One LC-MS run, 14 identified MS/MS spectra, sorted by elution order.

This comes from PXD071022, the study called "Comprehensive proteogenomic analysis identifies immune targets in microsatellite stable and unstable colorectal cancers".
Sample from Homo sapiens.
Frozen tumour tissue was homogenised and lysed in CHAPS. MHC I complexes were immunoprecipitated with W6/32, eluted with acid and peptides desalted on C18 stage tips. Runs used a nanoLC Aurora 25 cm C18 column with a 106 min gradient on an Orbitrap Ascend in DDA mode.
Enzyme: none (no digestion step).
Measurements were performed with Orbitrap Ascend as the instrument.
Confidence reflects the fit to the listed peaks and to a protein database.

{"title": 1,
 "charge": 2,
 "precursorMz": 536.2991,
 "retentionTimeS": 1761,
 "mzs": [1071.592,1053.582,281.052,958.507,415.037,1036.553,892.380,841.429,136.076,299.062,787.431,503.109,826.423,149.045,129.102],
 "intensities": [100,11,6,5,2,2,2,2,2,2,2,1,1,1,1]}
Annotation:
787.431 → y7
841.429 → b7
1071.592 → parent
Best hit: QRAEAERVL
Confidence: 0.90
Molecular formula: C44H78N16O15
Calculated mass: 1070.5833 Da
Protein: Plectin (PLEC, Q15149)
Precursor neutral mass: 1070.584 Da

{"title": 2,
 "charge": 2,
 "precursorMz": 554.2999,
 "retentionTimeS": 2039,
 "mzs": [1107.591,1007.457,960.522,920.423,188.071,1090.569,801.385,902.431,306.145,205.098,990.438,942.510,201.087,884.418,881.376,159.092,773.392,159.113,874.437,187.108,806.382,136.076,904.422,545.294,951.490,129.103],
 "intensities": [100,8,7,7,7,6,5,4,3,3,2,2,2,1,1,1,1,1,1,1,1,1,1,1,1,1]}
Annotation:
951.490 → y8
942.510 → b8
545.294 → parent-H2O 2+
1107.591 → parent
Best hit: RTLEAQRSF
Confidence: 0.90
Molecular formula: C47H78N16O15
Calculated mass: 1106.5833 Da
Protein: Plexin-A1 (PLXNA1, Q9UIW2)
Precursor neutral mass: 1106.585 Da
Further peaks fit a co-eluting peptide: VSNDRTQTW (2+, m/z 553.77): b2 187.108, y1 205.098, y2 306.145, b7 801.385, y6 806.382, b8 902.431, y7 920.423, y8 1007.457

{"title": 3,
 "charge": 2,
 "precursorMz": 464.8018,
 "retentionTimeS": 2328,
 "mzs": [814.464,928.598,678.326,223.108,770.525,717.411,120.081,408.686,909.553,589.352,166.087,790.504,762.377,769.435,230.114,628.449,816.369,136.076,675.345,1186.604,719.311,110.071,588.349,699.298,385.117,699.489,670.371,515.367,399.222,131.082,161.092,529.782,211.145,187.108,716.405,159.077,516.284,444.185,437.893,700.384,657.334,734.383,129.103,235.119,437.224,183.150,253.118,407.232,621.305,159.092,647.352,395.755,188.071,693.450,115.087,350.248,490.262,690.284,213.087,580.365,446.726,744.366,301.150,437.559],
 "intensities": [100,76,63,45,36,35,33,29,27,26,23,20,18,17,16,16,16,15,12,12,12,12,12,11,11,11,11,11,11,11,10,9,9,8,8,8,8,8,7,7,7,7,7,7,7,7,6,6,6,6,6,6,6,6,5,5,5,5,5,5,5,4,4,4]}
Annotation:
515.367 → y4
628.449 → y5 +I
699.489 → y6 +A
350.248 → y6 2+
770.525 → y7 +A
159.077 → b2 +SA
230.114 → b3 +A
301.150 → b4 +A
131.082 → a2
928.598 → parent
Best hit: SAAAIKRIV
Confidence: 0.90
Molecular formula: C41H77N13O11
Calculated mass: 927.5866 Da
Protein: Low density lipoprotein receptor adapter protein 1 (LDLRAP1, Q5SW96)
Precursor neutral mass: 927.589 Da

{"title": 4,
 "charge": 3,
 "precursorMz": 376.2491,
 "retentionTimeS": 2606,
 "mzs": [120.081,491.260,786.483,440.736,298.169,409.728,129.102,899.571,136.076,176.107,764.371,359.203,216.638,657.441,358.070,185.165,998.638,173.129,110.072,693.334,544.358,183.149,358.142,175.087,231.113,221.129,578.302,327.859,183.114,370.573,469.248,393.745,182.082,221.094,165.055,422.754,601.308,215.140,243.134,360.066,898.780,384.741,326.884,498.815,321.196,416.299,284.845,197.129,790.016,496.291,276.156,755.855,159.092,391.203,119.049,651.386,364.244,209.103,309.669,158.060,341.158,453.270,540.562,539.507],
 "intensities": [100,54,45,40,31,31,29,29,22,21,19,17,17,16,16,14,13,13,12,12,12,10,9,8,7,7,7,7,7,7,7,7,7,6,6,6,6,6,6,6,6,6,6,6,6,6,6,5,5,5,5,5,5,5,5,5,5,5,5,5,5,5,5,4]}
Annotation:
416.299 → y3 +RKL
544.358 → y4 +Q
657.441 → y5 +L
786.483 → y6 +E
393.745 → y6 2+
899.571 → y7 +L
998.638 → y8 +V
384.741 → y6-H2O 2+
453.270 → b4-NH3
370.573 → parent-NH3 3+
Best hit: KVLELQRKL
Confidence: 0.99
Molecular formula: C51H95N15O13
Calculated mass: 1125.7234 Da
Protein: Early endosome antigen 1 (EEA1, Q15075)
Precursor neutral mass: 1125.725 Da

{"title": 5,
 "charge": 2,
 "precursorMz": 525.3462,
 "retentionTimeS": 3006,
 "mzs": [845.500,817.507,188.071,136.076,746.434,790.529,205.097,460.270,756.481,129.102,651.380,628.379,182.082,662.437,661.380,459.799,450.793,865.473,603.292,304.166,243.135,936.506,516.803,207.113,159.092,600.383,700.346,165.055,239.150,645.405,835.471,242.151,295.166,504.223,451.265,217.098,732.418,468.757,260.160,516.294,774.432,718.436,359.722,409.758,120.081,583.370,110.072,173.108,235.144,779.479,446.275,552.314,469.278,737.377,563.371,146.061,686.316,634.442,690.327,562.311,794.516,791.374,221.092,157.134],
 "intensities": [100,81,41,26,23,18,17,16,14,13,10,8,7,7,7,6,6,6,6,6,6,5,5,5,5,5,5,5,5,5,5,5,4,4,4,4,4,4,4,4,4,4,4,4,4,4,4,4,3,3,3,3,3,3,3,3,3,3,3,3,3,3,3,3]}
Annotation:
260.160 → y2 +QL
794.516 → y7
563.371 → b5
662.437 → b6 +V
790.529 → b7 +K
459.799 → b8 2+ +Q
242.151 → y2-H2O
243.135 → y2-NH3
239.150 → b2-NH3
645.405 → b6-NH3
450.793 → b8-H2O 2+
634.442 → a6
Best hit: VRPPIVKQL
Confidence: 0.90
Molecular formula: C49H88N14O11
Calculated mass: 1048.6757 Da
Protein: SLAIN motif-containing protein 2 (SLAIN2, Q9P270)
Precursor neutral mass: 1048.678 Da
Further peaks fit a co-eluting peptide: LAKRGGYVW (2+, m/z 525.30): y1 205.097, y2 304.166, b6 583.370, y6 737.377, b7 746.434, b8 845.500, y7 865.473, y8 936.506

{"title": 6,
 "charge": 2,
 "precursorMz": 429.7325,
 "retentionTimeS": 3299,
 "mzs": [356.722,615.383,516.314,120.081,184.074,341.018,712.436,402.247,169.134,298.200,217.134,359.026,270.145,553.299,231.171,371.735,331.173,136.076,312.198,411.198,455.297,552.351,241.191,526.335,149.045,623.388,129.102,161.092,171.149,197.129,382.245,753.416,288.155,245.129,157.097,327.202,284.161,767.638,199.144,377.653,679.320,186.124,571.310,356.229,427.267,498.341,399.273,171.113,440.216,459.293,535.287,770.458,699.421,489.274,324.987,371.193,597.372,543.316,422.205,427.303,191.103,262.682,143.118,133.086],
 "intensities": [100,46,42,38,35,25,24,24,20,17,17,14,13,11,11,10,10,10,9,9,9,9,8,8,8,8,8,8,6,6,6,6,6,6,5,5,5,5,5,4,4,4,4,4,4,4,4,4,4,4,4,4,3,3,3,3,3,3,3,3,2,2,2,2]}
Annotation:
191.103 → y2 +TA
288.155 → y3 +P
284.161 → b3 +SPV
371.193 → b4 +S
571.310 → b6 +SL
270.145 → y3-H2O
753.416 → y8-H2O
440.216 → b5-H2O
553.299 → b6-H2O
157.097 → a2
543.316 → a6
Best hit: SPVSSLPTA
Confidence: 0.90
Molecular formula: C37H63N9O14
Calculated mass: 857.4494 Da
Protein: Protein TANC1 (TANC1, Q9C0D5)
Precursor neutral mass: 857.450 Da
Further peaks fit a co-eluting peptide: FPVGKGLAA (2+, m/z 430.26): y2 161.092, b2 245.129, y5 459.293, y6 516.314, y7 615.383, b7 699.421, y8 712.436, b8 770.458

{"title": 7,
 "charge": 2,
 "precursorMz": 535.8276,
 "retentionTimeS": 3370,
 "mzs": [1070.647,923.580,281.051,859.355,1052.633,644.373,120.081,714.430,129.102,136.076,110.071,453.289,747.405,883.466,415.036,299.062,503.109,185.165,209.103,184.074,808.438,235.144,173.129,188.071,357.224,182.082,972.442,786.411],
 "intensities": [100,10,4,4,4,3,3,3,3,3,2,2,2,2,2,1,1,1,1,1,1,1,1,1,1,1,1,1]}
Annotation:
714.430 → y6
357.224 → b3 +ISR
453.289 → b8 2+
173.129 → a2
1070.647 → parent
120.081 → imm(F)
Best hit: ISRPVPVRF
Confidence: 0.90
Molecular formula: C50H83N15O11
Calculated mass: 1069.6396 Da
Protein: Probable helicase senataxin (SETX, Q7Z333)
Precursor neutral mass: 1069.641 Da

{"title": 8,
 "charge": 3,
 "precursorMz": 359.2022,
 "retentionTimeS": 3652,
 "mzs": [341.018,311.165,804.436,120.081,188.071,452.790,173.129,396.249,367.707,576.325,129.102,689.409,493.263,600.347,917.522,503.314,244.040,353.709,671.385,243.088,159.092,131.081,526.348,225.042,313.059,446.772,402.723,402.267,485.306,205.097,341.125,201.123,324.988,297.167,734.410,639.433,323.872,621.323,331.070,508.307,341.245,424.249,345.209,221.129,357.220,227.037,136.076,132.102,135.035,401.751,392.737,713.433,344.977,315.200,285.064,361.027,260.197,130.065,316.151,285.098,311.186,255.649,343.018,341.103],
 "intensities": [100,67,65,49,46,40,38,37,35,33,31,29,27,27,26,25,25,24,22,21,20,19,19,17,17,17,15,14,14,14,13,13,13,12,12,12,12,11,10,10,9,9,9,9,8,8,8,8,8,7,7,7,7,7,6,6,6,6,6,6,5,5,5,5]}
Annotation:
205.097 → y1 +W
576.325 → y4 +SRK
689.409 → y5 +I
345.209 → y5 2+
804.436 → y6 +D
402.723 → y6 2+
917.522 → y7 +L
131.081 → a2
159.092 → imm(W)
Best hit: ASLDISRKW
Confidence: 0.99
Molecular formula: C48H78N14O14
Calculated mass: 1074.5822 Da
Protein: Large ribosomal subunit protein uL22m (MRPL22, Q9NWU5)
Precursor neutral mass: 1074.585 Da

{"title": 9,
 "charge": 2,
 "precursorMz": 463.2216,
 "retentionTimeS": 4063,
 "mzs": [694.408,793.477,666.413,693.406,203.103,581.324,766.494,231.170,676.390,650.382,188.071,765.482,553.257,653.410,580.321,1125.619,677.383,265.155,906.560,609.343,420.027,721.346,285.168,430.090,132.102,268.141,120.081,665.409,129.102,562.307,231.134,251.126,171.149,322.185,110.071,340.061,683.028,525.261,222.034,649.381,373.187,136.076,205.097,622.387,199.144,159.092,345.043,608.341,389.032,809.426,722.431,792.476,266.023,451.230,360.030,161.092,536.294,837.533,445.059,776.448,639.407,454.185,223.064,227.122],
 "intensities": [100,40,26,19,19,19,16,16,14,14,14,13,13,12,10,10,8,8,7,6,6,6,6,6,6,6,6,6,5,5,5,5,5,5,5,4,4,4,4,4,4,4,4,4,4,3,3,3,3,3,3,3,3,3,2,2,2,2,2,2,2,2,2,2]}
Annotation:
205.097 → y1 +W
373.187 → y3 +PA
454.185 → b5
553.257 → b6 +V
721.346 → b8 +PA
525.261 → a6
110.071 → imm(H)
159.092 → imm(W)
Best hit: HAMGGVPAW
Confidence: 0.90
Molecular formula: C42H60N12O10S
Calculated mass: 924.4276 Da
Protein: U3 small nucleolar RNA-associated protein 18 homolog (UTP18, Q9Y5J1)
Precursor neutral mass: 924.429 Da

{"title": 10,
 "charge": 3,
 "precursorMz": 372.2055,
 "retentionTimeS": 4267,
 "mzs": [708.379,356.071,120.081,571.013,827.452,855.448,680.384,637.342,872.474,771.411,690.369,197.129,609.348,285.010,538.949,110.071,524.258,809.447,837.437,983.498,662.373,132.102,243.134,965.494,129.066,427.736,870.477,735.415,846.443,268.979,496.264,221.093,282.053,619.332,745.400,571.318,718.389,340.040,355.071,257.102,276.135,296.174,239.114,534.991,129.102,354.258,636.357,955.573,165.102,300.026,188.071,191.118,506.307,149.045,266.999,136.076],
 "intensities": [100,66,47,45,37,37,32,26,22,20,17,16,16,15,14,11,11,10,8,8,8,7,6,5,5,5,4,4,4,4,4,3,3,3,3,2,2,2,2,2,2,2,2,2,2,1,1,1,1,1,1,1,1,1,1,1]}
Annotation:
132.102 → y1 +I
239.114 → b2 +HT
524.258 → b4 +RE
637.342 → b5 +L
708.379 → b6 +A
855.448 → b7 +F
983.498 → b8 +Q
243.134 → y2-NH3
619.332 → b5-H2O
690.369 → b6-H2O
837.437 → b7-H2O
965.494 → b8-H2O
496.264 → a4
609.348 → a5
680.384 → a6
827.452 → a7
276.135 → internal FQ
110.071 → imm(H)
120.081 → imm(F)
Best hit: HTRELAFQI
Confidence: 0.99
Molecular formula: C50H79N15O14
Calculated mass: 1113.5931 Da
Precursor neutral mass: 1113.595 Da

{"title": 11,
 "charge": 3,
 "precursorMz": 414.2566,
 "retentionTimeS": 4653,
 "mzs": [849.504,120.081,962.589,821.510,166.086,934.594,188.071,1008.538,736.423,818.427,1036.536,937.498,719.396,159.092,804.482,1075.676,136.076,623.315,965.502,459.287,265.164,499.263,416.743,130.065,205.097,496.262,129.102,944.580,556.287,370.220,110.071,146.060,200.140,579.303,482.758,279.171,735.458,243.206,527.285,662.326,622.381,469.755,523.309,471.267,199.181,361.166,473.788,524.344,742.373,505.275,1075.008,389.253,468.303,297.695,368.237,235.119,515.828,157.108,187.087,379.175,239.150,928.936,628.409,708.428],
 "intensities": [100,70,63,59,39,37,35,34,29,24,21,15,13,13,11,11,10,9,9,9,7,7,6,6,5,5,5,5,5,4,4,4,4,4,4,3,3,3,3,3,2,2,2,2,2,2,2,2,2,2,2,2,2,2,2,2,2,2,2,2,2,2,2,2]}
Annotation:
166.086 → y1 +F
279.171 → y2 +L
523.309 → b4
622.381 → b5 +V
736.423 → b6 +N
849.504 → b7 +I
962.589 → b8 +L
1075.676 → b9 +L
368.237 → b3-H2O
719.396 → b6-NH3
416.743 → b7-NH3 2+
944.580 → b8-H2O
708.428 → a6
821.510 → a7
934.594 → a8
110.071 → imm(H)
120.081 → imm(F)
Best hit: KTRHVNILLF
Confidence: 0.99
Molecular formula: C58H97N17O13
Calculated mass: 1239.7452 Da
Precursor neutral mass: 1239.748 Da
Further peaks fit a co-eluting peptide: RVNEYRFAW (3+, m/z 414.21): y1 205.097, b3 370.220, b4 499.263, y4 579.303, b5 662.326, y5 742.373, b6 818.427, b7 965.502, b8 1036.536

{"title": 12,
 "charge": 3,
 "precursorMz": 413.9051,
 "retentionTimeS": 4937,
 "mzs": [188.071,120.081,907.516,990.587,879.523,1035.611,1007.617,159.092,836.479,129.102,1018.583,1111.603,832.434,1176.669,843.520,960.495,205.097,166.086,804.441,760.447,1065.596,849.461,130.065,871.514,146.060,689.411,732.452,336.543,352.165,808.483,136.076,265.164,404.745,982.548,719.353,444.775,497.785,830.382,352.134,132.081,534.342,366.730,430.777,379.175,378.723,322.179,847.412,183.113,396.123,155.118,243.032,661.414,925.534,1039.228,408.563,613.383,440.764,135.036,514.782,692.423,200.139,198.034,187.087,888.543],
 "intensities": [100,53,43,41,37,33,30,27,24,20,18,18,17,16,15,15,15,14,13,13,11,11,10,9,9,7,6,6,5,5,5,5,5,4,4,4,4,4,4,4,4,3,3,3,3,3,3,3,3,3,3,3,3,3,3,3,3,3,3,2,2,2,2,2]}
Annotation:
205.097 → y1 +W
352.165 → y2 +F
1111.603 → y9
200.139 → b2 +KA
888.543 → b8
444.775 → b8 2+
1035.611 → b9 +F
187.087 → y1-H2O
183.113 → b2-NH3
120.081 → b3-H2O 2+
871.514 → b8-NH3
1018.583 → b9-NH3
1007.617 → a9
159.092 → imm(W)
Best hit: KAGSKRLFFW
Confidence: 0.90
Molecular formula: C61H90N16O12
Calculated mass: 1238.6924 Da
Protein: Proteasomal ubiquitin receptor ADRM1 (ADRM1, Q16186)
Precursor neutral mass: 1238.693 Da

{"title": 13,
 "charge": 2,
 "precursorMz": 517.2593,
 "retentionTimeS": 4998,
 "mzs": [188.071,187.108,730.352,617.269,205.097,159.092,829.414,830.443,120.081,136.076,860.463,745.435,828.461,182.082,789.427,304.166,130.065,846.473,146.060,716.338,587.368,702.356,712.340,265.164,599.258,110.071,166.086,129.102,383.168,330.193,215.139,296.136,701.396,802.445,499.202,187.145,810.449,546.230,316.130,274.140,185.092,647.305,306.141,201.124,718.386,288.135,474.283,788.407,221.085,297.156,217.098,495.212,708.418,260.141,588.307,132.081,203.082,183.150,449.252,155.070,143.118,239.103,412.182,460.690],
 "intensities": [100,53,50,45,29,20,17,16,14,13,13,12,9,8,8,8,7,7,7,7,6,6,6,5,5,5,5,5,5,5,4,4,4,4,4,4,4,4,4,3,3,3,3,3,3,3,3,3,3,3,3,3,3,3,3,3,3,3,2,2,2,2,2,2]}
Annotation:
205.097 → y1 +W
304.166 → y2 +V
296.136 → b3 +SAH
383.168 → b4 +S
546.230 → b5 +Y
617.269 → b6 +A
730.352 → b7 +I
829.414 → b8 +V
599.258 → b6-H2O
712.340 → b7-H2O
702.356 → a7
110.071 → imm(H)
136.076 → imm(Y)
159.092 → imm(W)
Best hit: SAHSYAIVW
Confidence: 0.99
Molecular formula: C49H68N12O13
Calculated mass: 1032.5029 Da
Protein: Beta-glucuronidase (GUSB, P08236)
Precursor neutral mass: 1032.504 Da

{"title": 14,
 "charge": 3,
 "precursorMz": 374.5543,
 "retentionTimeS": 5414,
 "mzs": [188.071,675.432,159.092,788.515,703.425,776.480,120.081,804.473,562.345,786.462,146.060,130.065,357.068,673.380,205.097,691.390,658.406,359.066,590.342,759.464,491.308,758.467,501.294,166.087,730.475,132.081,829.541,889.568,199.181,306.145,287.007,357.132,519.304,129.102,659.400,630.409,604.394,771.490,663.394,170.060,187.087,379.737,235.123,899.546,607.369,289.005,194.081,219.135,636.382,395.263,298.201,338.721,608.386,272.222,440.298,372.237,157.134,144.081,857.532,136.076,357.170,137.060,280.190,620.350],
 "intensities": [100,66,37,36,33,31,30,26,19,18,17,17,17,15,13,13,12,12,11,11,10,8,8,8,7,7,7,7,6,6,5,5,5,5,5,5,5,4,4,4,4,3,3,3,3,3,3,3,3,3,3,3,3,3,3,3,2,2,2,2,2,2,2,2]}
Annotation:
205.097 → y1 +W
306.145 → y2 +T
372.237 → b3 +RSK
519.304 → b4 +F
590.342 → b5 +A
703.425 → b6 +L
187.087 → y1-H2O
501.294 → b4-H2O
899.546 → b8-H2O
491.308 → a4
562.345 → a5
675.432 → a6
120.081 → imm(F)
159.092 → imm(W)
Best hit: RSKFALITW
Confidence: 0.99
Molecular formula: C54H84N14O12
Calculated mass: 1120.6393 Da
Protein: Coactosin-like protein (COTL1, Q14019)
Precursor neutral mass: 1120.641 Da